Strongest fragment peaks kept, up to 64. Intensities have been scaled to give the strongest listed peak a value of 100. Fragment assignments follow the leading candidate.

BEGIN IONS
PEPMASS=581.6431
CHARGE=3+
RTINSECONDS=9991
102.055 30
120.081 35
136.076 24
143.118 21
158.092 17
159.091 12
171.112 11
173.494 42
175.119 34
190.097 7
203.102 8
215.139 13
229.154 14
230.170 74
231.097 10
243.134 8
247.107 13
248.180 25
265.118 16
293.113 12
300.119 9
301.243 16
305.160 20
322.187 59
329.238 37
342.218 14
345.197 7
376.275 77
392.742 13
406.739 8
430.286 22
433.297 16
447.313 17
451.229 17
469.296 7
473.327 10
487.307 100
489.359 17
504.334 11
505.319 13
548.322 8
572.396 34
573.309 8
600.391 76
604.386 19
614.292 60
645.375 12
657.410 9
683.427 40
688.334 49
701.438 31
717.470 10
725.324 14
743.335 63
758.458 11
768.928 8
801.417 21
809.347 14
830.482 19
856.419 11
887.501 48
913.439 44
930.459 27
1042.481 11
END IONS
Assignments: 175.119 y1 | 322.187 y2 | 451.229 y3 | 614.292 y4 | 743.335 y5 | 856.419 y6 | 913.439 y7 | 1042.481 y8 | 329.238 b1 | 430.286 b2 | 487.307 b3 | 600.391 b4 | 701.438 b5 | 830.482 b6 | 887.501 b7 | 158.092 y1-NH3 | 305.160 y2-NH3 | 725.324 y5-H2O | 469.296 b3-H2O | 683.427 b5-H2O | 301.243 a1 | 572.396 a4 | 143.118 internal-GL-CO | 171.112 internal-GL | 203.102 internal-TE-CO | 215.139 internal-LT | 231.097 internal-TE | 243.134 internal-LE | 265.118 internal-EY-CO | 293.113 internal-EY | 102.055 immonium E | 120.081 immonium F | 136.076 immonium Y | 230.170 intact tag
Hits:
- (+229.16)-VTGLTEGLEYEFR (0.99)
PTMs: a TMT 6/10/11-plex tag on the N-terminus | Formula: C76[13C]4H124N17[15N]O25 | Mass error: -0.9 ppm | Explained intensity: 67% | Order not shown by the fragments: none

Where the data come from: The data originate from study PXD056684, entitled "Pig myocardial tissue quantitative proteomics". Sample species: Sus scrofa domesticus. Recorded for this sample: strain: Large White; material: myocardial tissue. Digestion enzyme: trypsin. The instrument was Orbitrap Fusion, and the fragmentation method was HCD.